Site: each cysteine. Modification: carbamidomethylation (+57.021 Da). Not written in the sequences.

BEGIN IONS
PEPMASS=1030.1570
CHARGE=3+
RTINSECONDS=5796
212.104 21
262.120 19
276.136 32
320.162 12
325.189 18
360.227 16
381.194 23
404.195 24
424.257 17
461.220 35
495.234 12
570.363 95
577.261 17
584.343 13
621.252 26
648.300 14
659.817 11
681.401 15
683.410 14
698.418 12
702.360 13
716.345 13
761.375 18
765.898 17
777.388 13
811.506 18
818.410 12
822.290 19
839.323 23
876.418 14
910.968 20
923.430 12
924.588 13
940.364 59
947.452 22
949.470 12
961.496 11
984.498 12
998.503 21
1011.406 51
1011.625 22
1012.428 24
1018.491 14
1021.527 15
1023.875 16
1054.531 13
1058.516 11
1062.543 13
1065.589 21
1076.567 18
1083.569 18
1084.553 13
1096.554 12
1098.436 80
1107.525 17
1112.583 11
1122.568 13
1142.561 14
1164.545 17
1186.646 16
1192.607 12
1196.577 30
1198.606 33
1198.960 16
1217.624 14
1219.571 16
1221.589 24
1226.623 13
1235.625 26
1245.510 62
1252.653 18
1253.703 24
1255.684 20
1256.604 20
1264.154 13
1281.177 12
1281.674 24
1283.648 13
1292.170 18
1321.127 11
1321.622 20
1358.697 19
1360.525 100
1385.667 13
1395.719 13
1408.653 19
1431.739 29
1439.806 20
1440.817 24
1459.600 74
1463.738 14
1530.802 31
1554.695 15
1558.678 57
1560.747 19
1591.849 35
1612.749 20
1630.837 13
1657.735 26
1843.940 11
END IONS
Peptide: TAFQEALDAAGDKLVVVDFSATW[Dioxidation]CGPCK
P(correct): 90%
Next best: none
Monoisotopic mass: 3087.4318 Da
Bonds covered: 21 of 27
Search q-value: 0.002
Protein: Thioredoxin (TXN, P10599)
Location: 9-36
Species: Homo sapiens
Stretches of unproven order: T1-F3, G11-K13, P26-K28
Peak labels:
404.195,y3
461.220,y4
621.252,y5
839.323,y6
940.364,y7
1011.406,y8
1098.436,y9
1245.510,y10
1360.525,y11
1459.600,y12
1558.678,y13
1657.735,y14
1164.545,y21++
1256.604,y23++
1321.127,y24++
320.162,b3
577.261,b5
648.300,b6
761.375,b7
876.418,b8
947.452,b9
1018.491,b10
659.817,b13++
1431.739,b14
1530.802,b15
765.898,b15++
1843.940,b18
822.290,y6-NH3
276.136,int FQ
1321.622,y24++ 13C

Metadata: Sample organism: Homo sapiens. Conditions of this sample: strain: HEK293T; material: cells; genotype: overexpression of Flag-tagged human RIPK1; treatment: anti-Flag pull-down of Flag-RIPK1; extract: anti-Flag immunoprecipitate, in-gel tryptic digest. Protease for the digest: trypsin. Peptides were fragmented with HCD and the spectra were recorded on Orbitrap Fusion.